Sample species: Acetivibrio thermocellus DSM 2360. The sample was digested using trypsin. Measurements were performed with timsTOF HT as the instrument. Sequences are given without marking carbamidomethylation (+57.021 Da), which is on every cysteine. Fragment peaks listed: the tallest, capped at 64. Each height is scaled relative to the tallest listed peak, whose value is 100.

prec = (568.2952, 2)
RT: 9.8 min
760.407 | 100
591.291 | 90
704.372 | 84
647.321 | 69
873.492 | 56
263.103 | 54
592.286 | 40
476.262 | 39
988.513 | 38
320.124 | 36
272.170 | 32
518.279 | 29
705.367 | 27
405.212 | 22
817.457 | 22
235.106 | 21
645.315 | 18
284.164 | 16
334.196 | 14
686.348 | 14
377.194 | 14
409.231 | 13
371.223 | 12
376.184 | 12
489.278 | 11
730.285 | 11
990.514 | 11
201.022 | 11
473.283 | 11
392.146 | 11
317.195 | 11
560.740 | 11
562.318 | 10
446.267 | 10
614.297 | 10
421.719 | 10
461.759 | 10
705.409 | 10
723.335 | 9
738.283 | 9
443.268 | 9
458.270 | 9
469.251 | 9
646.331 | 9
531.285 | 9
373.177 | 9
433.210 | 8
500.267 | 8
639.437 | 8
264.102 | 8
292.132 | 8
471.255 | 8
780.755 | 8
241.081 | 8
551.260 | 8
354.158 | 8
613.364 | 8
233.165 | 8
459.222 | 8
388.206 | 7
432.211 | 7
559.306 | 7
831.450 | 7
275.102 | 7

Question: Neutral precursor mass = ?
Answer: Multiplying (m/z − 1.00728) by 2 gives a neutral mass of 1134.576 Da.

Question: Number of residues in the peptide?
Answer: It has 9 residues.

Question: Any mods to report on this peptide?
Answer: No, nothing to report.

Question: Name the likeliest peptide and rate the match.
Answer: FDILEEIEK, probability 99%

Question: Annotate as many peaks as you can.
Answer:
  518.279 y4
  647.321 y5
  760.407 y6
  873.492 y7
  988.513 y8
  263.103 b2
  376.184 b3
  489.278 b4
  371.223 y3-H2O
  500.267 y4-H2O
  471.255 b4-H2O
  235.106 a2

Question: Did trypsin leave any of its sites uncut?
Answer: It has none.

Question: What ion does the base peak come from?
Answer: The ion y6 gives the peak at m/z 760.407; it corresponds to the last 6 residues (LEEIEK), charge 1+.

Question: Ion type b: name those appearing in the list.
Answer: b2, b3 and b4.